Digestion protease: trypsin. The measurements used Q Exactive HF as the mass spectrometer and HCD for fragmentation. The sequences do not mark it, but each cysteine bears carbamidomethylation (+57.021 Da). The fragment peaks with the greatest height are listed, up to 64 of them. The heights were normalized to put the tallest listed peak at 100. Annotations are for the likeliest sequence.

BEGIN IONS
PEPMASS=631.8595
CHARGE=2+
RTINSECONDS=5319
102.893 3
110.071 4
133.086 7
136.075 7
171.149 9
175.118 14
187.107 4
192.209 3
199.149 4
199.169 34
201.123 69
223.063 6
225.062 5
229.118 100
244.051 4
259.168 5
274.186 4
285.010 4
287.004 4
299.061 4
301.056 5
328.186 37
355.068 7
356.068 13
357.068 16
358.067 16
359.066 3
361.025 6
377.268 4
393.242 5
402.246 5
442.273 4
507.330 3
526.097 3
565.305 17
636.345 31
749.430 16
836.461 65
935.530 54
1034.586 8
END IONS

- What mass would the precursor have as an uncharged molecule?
  1261.704 Da, the result of (m/z minus 1.00728) times 2.

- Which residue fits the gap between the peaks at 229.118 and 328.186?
  The step is 99.068; valine (V) has residue mass 99.068 and matches it.

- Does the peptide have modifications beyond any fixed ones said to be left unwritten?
  Negative.

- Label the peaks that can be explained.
  - 229.118: b(2)
- 201.123: a(2)
- 836.461: y(7)
- 935.530: y(8)
- 328.186: b(3)
- 636.345: y(5)
- 565.305: y(4)
- 749.430: y(6)
- 175.118: y(1)
- 136.075: imm(Y)
- 402.246: y(3)
- 274.186: y(2)
- 187.107: internal-VS

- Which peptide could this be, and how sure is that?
  * DLVVSLAYQVR [99%]

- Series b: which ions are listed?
  b2 and b3.

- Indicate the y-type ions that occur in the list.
  y1, y2, y3, y4, y5, y6, y7 and y8.

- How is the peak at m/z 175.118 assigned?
  The peak at m/z 175.118 comes from y(1), that is, the last residue (R), charge 1+.